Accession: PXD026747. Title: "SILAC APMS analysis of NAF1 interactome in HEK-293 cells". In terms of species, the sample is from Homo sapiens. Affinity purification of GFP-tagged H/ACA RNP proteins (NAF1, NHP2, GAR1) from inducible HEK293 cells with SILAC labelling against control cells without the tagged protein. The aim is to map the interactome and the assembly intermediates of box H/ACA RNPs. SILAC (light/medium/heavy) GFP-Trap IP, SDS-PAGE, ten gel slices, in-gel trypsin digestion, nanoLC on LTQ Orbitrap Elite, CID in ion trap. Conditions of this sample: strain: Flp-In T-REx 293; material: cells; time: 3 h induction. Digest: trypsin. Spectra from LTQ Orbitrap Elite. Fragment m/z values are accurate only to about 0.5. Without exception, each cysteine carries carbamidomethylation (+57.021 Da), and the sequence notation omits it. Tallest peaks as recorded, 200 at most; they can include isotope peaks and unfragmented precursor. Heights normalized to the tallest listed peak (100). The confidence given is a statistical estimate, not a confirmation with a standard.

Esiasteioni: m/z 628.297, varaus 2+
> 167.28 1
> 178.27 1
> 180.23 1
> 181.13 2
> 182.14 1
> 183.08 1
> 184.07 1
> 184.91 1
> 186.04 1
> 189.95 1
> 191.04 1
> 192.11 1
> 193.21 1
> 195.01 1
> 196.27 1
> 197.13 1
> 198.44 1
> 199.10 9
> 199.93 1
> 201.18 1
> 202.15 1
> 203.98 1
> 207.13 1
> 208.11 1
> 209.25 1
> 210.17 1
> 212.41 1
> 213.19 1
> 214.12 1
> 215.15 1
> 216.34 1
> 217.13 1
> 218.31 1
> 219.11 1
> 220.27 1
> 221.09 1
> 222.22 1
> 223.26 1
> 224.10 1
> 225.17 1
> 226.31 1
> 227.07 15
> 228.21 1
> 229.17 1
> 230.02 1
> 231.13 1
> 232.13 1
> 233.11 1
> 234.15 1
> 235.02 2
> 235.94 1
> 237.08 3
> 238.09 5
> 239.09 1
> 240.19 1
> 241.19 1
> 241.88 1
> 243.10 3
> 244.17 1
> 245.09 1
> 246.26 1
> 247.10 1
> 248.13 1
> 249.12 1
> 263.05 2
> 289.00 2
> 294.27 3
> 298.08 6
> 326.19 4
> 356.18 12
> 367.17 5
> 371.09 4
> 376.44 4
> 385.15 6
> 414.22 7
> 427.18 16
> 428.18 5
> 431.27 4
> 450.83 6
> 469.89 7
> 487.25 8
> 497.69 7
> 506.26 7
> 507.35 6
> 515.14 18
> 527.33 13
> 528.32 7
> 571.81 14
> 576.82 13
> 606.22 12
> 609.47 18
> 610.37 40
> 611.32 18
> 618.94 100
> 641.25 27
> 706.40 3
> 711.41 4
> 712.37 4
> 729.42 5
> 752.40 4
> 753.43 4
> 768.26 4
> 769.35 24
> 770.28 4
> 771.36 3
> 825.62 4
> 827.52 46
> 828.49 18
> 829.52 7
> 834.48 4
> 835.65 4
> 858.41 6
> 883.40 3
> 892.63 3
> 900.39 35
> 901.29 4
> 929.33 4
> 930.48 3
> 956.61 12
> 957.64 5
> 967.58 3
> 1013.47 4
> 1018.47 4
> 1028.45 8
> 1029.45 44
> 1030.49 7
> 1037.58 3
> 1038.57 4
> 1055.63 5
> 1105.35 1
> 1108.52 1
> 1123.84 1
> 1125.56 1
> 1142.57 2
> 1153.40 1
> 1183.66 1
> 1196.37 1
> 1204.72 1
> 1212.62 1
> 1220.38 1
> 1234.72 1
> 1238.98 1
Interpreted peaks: 238.09 = y2 +GR[Label:13C(6)] | 367.17 = y3 +E | 527.33 = y4 +C | 641.25 = y5 +N | 769.35 = y6 +Q | 385.15 = y6^2 | 900.39 = y7 +M | 450.83 = y7^2 | 1029.45 = y8 +E | 515.14 = y8^2 | 571.81 = y9^2 +L | 227.07 = b2 +IL | 356.18 = b3 +E | 487.25 = b4 +M | 729.42 = b6 +QN | 1018.47 = b8 +CE | 752.40 = y6-NH3 | 883.40 = y7-NH3 | 711.41 = b6-H2O | 199.10 = a2 | 618.94 = p-H2O^2 | 770.28 = y6 M+1 | 901.29 = y7 M+1 | 1030.49 = y8 M+1
Proposed sequence: ILEMQNCEGR[Label:13C(6)] [0.99]
Mods: a heavy SILAC label on R10; Formula: C43[13C]6H84N16O18S2; Monoisotopic mass: 1254.5792 Da; Matched intensity: 48%; Bonds covered: 8 of 9; Protein: Inositol polyphosphate 5-phosphatase K (INPP5K, Q9BT40); Organism: Homo sapiens; Residues whose order the peaks leave open: G9-R10